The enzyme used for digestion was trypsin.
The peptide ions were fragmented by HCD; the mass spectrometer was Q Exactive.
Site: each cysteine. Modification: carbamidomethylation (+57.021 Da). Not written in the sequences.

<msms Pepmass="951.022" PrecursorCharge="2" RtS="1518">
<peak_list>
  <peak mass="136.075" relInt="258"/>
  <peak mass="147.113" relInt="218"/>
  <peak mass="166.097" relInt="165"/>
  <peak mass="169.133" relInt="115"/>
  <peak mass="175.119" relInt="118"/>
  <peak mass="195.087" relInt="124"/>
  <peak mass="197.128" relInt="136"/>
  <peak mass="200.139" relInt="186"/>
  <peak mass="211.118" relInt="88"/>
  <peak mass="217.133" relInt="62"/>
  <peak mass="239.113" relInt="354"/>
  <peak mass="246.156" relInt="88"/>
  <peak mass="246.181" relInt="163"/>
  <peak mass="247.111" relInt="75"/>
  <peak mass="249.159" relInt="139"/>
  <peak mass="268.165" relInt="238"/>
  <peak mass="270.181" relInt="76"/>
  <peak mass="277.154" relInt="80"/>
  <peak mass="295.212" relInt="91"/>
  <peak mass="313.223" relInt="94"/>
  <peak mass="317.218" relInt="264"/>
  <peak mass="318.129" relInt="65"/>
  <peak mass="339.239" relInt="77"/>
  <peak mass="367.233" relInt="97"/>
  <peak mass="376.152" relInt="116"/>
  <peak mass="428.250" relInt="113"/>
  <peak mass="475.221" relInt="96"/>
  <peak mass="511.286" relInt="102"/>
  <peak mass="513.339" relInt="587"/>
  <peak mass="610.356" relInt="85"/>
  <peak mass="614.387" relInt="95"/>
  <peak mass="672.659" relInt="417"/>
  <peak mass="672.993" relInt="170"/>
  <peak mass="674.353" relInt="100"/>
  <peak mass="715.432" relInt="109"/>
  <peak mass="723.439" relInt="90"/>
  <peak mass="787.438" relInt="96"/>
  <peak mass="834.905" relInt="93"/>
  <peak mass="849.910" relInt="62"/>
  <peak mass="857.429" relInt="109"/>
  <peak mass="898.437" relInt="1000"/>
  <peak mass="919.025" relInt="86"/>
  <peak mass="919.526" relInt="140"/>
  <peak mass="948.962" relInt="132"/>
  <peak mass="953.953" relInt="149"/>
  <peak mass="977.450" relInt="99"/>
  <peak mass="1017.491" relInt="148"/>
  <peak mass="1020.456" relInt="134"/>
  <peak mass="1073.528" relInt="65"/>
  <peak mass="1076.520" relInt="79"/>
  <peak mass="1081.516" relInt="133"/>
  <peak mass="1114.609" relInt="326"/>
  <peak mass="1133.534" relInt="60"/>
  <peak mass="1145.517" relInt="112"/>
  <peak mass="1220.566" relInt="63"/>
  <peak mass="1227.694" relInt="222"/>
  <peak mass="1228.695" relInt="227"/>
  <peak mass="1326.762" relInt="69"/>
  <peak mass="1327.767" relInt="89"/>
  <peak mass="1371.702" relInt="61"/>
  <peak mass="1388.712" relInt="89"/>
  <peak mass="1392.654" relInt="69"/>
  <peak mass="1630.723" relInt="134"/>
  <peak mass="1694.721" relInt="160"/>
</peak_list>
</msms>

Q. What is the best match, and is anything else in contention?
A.
1. AKLDM(ox)VLGNDITTPVAVK | near certain, 99%

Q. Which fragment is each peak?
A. y5 (513.339), y11 (1114.609), y3 (317.218), PVA internal (268.165), y12 M+1 (1228.695), y12 (1227.694), y1 (147.113), b2 (200.139), y2 (246.181), p-CH4SO 2+ M+1 (919.526), LDM(ox) internal (376.152), b4 (428.250), y7 (715.432), b5-CH4SO (511.286), b6 (674.353), PVAV internal (367.233), LDM(ox)V internal (475.221), b7 (787.438), y6 (614.387), b3 (313.223), b3-H2O (295.212), b7-CH4SO (723.439), y13 M+1 (1327.767), b13 (1388.712), p-CH4SO 2+ (919.025), b6-CH4SO (610.356), VLG internal (270.181), y13 (1326.762), b10 (1073.528)

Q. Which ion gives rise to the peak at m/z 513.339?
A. The peak at m/z 513.339 is the ion y5, which here means the last 5 residues (PVAVK), charge 1+.

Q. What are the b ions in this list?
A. b2, b3, b4, b6, b7, b10 and b13.

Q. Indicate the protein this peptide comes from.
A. 3-isopropylmalate dehydratase large subunit (leuC, A3DHI4, Acetivibrio thermocellus), residues 27 to 44.